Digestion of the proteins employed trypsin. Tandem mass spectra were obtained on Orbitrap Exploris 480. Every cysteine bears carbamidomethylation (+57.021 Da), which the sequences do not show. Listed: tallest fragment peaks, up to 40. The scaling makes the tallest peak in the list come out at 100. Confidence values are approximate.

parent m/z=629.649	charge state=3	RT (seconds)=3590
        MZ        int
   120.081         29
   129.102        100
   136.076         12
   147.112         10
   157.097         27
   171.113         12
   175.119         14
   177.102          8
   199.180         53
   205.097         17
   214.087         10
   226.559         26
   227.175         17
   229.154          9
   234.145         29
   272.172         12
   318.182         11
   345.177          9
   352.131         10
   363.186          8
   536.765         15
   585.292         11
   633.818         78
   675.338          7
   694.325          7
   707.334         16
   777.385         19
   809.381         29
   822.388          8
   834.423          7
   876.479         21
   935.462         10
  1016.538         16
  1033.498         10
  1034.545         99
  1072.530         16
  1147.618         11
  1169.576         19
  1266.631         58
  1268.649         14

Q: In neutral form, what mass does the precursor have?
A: Mass (neutral) 1885.925 Da, computed as (m/z − 1.00728) × 3.

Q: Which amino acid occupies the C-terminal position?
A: Residue: lysine (K).

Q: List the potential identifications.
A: GVIGFM(ox)PPHLQTTEESK, near certain

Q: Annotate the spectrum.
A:
* 129.102 = a2
* 633.818 = y11^2
* 1266.631 = y11
* 809.381 = y14^2
* 120.081 = F immonium
* 234.145 = y2
* 157.097 = b2
* 1169.576 = y10
* 777.385 = y14-CH4SO^2
* 205.097 = internal GF
* 1072.530 = y9
* 707.334 = y12^2
* 536.765 = y9^2
* 171.113 = internal IG
* 318.182 = internal IGF
* 585.292 = y10^2
* 352.131 = internal GFM(ox)
* 147.112 = y1
* 935.462 = y8
* 345.177 = y3-H2O
* 822.388 = y7
* 363.186 = y3
* 177.102 = internal GF-CO
* 694.325 = y6
* 675.338 = y12-CH4SO^2

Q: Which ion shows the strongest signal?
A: The signal at m/z 129.102 corresponds to a2, namely the first 2 residues (GV), charge 1+, minus CO.